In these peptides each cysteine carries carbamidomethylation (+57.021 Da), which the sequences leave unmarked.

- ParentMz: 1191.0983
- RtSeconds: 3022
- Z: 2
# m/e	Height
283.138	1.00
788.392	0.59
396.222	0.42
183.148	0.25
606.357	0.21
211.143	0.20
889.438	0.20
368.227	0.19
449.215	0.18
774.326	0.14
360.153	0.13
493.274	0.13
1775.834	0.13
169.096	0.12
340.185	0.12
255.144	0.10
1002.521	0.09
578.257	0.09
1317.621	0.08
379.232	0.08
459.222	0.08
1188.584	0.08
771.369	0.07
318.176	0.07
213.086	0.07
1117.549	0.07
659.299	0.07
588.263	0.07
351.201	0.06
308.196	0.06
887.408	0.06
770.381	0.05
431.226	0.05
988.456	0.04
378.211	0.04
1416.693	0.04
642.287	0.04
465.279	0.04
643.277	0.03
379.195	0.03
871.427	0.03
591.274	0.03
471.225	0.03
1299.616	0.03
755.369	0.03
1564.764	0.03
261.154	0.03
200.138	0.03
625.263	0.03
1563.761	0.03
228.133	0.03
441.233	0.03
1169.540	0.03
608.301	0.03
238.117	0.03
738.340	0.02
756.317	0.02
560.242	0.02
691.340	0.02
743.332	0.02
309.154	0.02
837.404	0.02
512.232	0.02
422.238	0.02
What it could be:
* [+26.0157]-ALPANLPDFVEADITPLEMGNK	high
PTMs: an acetaldehyde adduct on the N-terminus
Calculated monoisotopic mass: 2380.1984 Da
Precursor mass error: -6.9 ppm
Matched intensity: 83%
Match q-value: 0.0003
Precursor neutral mass: 2380.182 Da
Order taken from the database: A1-L2, P7-D8, N21-K22
Annotated peaks: y2 at 261.154, y3 at 318.176, y4 at 449.215, y5 at 578.257, y6 at 691.340, y7 at 788.392, y8 at 889.438, y9 at 1002.521, y10 at 1117.549, y11 at 1188.584, y12 at 1317.621, y13 at 1416.693, y14 at 1563.761, y16 at 1775.834, b2 at 211.143, b3 at 308.196, b4 at 379.232, b5 at 493.274, b6 at 606.357, y5-18 at 560.242, y7-18 at 770.381, y7-17 at 771.369, y8-18 at 871.427, y12-18 at 1299.616, a2 at 183.148, a5 at 465.279, internal-PA at 169.096, internal-NL-28 at 200.138, internal-PD at 213.086, internal-NL at 228.133, internal-PAN at 283.138, internal-PLE at 340.185, internal-PDF at 360.153, internal-LPAN at 396.222, internal-TPLE at 441.233, internal-PDFV at 459.222, internal-PLEM at 471.225, internal-PDFVE at 588.263, internal-PANLPD at 608.301, internal-PLEMGN at 642.287, internal-PDFVEA at 659.299, y14 iso1 at 1564.764

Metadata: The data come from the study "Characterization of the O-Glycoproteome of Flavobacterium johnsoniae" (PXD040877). Biological source: Flavobacterium johnsoniae UW101. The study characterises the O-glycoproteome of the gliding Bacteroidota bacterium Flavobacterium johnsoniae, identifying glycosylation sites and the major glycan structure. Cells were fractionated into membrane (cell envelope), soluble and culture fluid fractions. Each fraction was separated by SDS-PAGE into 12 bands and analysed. Recorded for this sample: strain: UW101; material: soluble fraction; extract: SDS-PAGE gel bands, trypsin digest. Proteins were proteolysed with trypsin. Source instrument: Orbitrap Fusion Lumos.